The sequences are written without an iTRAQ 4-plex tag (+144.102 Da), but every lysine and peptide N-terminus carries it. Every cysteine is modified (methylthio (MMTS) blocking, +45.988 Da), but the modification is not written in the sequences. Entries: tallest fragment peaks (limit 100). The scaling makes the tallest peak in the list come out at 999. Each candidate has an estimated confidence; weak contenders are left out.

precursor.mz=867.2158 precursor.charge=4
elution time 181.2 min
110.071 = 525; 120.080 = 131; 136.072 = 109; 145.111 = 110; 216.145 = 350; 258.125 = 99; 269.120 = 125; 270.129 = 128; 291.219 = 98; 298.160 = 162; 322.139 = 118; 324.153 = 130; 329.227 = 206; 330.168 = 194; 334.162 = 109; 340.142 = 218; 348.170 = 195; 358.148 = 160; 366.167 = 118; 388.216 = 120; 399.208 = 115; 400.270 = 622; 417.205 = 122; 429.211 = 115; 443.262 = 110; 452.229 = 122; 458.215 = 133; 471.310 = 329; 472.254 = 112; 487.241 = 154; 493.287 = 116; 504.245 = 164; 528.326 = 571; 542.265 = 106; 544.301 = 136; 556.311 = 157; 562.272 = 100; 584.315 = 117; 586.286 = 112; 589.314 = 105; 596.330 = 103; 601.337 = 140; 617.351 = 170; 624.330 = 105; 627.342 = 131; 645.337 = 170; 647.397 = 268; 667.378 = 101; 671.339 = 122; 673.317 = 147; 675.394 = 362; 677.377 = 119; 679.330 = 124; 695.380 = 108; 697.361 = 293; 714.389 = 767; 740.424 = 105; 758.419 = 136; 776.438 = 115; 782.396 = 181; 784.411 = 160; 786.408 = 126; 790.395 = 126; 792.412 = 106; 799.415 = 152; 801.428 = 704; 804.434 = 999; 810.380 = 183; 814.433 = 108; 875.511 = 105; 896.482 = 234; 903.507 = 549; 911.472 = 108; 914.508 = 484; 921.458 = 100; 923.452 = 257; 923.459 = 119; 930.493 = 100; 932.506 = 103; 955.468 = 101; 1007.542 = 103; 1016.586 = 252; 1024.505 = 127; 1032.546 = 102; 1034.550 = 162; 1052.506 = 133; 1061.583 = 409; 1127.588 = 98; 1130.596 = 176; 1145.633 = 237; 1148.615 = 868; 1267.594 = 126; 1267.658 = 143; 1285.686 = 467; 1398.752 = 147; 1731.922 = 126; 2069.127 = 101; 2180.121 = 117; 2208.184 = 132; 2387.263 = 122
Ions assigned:
ion	m/z
y4	504.245
y6 +PI	714.389
y7 +S	801.428
y8 +L	914.508
y9 +F	1061.583
y10 +S	1148.615
y11 +H	1285.686
y12 +L	1398.752
y15 +GYL	1731.922
b1 +A	216.145
b2 +L	329.227
b3 +A	400.270
b4 +A	471.310
b5 +G	528.326
b6 +F	675.394
b7 +E	804.434
b8 +V	903.507
b9 +L	1016.586
b10 +E	1145.633
b14++	799.415
b16++ +HG	896.482
b18++ +YL	1034.550
y3-H2O	399.208
y6-NH3	697.361
y10-H2O	1130.596
y11-H2O	1267.658
b21-H2O	2387.263
a6	647.397
a8	875.511
internal HMA	340.142
H immonium	110.071
F immonium	120.080
tag ion	145.111
Best candidate: ALAAGFEVLELHMAHGYLLHSFLSPISNQR [0.99]
Elemental formula: C156[13C]3H245N42[15N]O42S
Precursor error: +5.5 ppm
Neutral mass: 3464.834 Da
Residues the ladder does not order: L11-A14, Y17-L18, P25-I26, S27-R30

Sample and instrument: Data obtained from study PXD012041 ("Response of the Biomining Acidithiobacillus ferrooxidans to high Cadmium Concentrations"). The sample was prepared from Acidithiobacillus ferrooxidans ATCC 53993. Recorded for this sample: strain: ATCC 53993; material: cells; itraq mix: control (114), adapted to 100 mM CdSO4 (115), 60 min shock in 75 mM CdSO4 (116). Proteolytic enzyme: trypsin. Analysis was carried out on TripleTOF 5600.